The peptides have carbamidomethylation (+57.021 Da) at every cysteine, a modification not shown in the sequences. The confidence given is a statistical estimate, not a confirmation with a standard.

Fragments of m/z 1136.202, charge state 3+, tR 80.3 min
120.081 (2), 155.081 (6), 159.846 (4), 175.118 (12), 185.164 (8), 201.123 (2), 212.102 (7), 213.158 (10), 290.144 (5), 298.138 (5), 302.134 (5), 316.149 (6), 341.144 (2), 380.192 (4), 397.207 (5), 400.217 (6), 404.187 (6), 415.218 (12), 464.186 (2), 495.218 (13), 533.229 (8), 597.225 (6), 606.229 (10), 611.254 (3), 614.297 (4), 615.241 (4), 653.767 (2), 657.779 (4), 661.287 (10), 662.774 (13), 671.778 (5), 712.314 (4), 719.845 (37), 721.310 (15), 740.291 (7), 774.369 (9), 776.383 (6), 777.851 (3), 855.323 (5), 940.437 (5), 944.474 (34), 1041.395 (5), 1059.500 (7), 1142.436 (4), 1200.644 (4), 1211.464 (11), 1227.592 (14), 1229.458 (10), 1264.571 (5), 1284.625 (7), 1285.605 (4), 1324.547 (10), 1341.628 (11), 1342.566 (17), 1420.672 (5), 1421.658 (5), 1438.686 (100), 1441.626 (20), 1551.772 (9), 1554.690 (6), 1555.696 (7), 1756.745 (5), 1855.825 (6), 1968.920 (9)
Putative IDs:
#1 DNPHFEN(deam)GETSIVISDVLPGGPADGLLQENDR (firm, 99%)
Theoretical neutral mass: 3405.5961 Da; Share of listed intensity explained: 89%; Bonds covered: 24 of 31; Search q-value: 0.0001; From protein: Tight junction protein 2 (Tjp2, Q9Z0U1); Position in protein: 30-61; Neutral mass: 3405.584 Da
Fragment ions: 175.118 y1, 290.144 y2, 404.187 y3, 533.229 y4, 661.287 y5, 774.369 y6, 944.474 y8, 1059.500 y9, 1227.592 y11, 614.297 y11^2, 1284.625 y12, 1341.628 y13, 1438.686 y14, 719.845 y14^2, 1551.772 y15, 776.383 y15^2, 464.186 b4, 611.254 b5, 740.291 b6, 855.323 b7, 1041.395 b9, 1142.436 b10, 1229.458 b11, 615.241 b11^2, 671.778 b12^2, 1441.626 b13, 721.310 b13^2, 1554.690 b14, 777.851 b14^2, 1756.745 b16, 1855.825 b17, 1968.920 b18, 1420.672 y14-H2O, 1421.658 y14-NH3, 1211.464 b11-H2O, 606.229 b11-H2O^2, 1324.547 b12-H2O, 662.774 b12-H2O^2, 712.314 b13-H2O^2, 155.081 int PG, 185.164 int IV-CO, 201.123 int SI, 212.102 int NP, 213.158 int IV, 298.138 int ISD-H2O, 302.134 int SDV, 316.149 int ISD, 341.144 int GPAD, 380.192 int PGGPA, 415.218 int VISD, 495.218 int PGGPAD, 120.081 imm(F), 1555.696 b14 M+1

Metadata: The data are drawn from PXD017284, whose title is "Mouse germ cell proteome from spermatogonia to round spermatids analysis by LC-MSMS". This sample is of Mus musculus origin. Sample details: material: male germ cells; fraction: fraction 1. Proteins were proteolysed with trypsin. Instrument = Q Exactive HF; fragmentation = HCD.